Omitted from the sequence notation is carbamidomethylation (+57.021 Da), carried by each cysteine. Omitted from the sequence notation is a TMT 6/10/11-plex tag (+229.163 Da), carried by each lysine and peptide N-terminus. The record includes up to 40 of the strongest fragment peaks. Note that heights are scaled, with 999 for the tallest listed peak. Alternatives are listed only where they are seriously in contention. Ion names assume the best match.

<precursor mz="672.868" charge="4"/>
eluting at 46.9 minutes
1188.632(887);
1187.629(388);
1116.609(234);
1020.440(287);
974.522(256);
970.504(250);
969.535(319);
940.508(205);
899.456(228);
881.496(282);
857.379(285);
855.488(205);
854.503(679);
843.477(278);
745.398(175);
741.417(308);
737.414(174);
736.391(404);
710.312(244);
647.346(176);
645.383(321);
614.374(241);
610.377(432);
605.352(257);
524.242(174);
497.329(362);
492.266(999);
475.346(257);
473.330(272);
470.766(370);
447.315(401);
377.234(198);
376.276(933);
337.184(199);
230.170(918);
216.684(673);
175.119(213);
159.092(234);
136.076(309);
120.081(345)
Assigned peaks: 120.081 imm F; 175.119 y1; 230.170 tag ion; 470.766 y8^2; 645.383 b5; 647.346 y5; 745.398 y15^2; 843.477 y7; 940.508 y8; 974.522 b8
Proposed peptide: SVATGPMTPQAAAPPAAPPVFPEVR
Confidence in the match: highly likely, 90%
Mods: only the fixed ones
Chemical formula: C119[13C]4H195N30[15N]O34S
Calculated mass: 2687.4308 Da
Cleavages seen: 7 of 24
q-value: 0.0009
Species: Rattus norvegicus
Residues whose order the peaks leave open: S1-G5, P6-T8, P9-Q10, A11-A17, P19-V20, F21-V24

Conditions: Taxon: Rattus norvegicus. The protease used was trypsin. The measurements used Q Exactive HF as the mass spectrometer and HCD for fragmentation.